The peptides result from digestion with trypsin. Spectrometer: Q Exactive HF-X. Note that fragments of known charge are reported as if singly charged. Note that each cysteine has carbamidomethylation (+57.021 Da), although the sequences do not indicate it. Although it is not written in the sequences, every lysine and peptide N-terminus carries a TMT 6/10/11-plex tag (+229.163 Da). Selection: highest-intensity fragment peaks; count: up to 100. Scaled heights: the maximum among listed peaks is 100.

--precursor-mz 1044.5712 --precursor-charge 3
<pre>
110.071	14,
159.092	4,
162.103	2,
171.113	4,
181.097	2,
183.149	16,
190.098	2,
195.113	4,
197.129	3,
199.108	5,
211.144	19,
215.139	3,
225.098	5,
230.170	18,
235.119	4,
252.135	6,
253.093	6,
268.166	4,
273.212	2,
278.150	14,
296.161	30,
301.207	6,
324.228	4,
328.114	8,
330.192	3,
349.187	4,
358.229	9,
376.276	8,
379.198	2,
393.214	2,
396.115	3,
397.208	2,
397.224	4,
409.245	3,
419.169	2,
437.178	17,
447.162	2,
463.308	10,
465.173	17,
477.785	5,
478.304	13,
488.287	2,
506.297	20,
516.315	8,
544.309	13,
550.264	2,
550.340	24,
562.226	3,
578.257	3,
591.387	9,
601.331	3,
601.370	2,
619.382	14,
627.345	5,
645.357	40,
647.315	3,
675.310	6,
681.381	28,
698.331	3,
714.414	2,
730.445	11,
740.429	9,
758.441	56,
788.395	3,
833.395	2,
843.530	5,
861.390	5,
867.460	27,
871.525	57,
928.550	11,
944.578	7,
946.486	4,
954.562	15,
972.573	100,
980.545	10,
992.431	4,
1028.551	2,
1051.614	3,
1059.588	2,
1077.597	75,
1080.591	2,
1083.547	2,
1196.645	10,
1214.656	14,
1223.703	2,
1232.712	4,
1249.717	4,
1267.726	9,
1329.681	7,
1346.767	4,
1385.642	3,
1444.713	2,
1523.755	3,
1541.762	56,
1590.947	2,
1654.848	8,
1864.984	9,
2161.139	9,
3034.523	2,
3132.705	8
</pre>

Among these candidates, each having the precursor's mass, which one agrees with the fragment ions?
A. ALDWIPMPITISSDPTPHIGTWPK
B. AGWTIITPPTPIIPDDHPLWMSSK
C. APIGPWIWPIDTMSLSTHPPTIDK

Answer: B

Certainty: high, 99%
Peak annotations:
mz,ion
110.07,immonium H
159.09,immonium W
171.11,int. TP-CO
181.10,int. TP-H2O
183.15,int. PI-CO
195.11,int. PP
197.13,int. TI-H2O
199.11,int. TP
211.14,int. PI
215.14,int. TI
225.10,int. DH-CO
230.17,tag ion
235.12,int. HP
253.09,int. DH
273.21,a1
278.15,int. TPP-H2O
296.16,int. TPP
301.21,b1
324.23,int. PII
328.11,int. PDD
358.23,b2
376.28,y1
393.21,int. PPTP
397.21,int. TPPT
397.22,int. PLW
409.25,int. ITPP
463.31,y2
465.17,int. PDDH
506.30,int. PPTPI
516.32,a3
544.31,b3
550.34,y3
562.23,int. PDDHP
619.38,int. PPTPII
627.35,b4-H2O
645.36,b4
675.31,int. PDDHPL
681.38,y4
730.45,a5
740.43,b5-H2O
758.44,b5
843.53,a6
867.46,y5
871.53,b6
944.58,a7
954.56,b7-H2O
972.57,b7
980.55,y6
1051.61,b8-H2O
1059.59,y7-H2O
1077.60,y7
1196.65,y8-H2O
1214.66,y8
1249.72,b10-H2O
1267.73,b10
1329.68,y9
1346.77,b11-H2O
1444.71,y10
1523.76,y11-H2O
1541.76,y11
1590.95,b13
1654.85,y12
1864.98,y14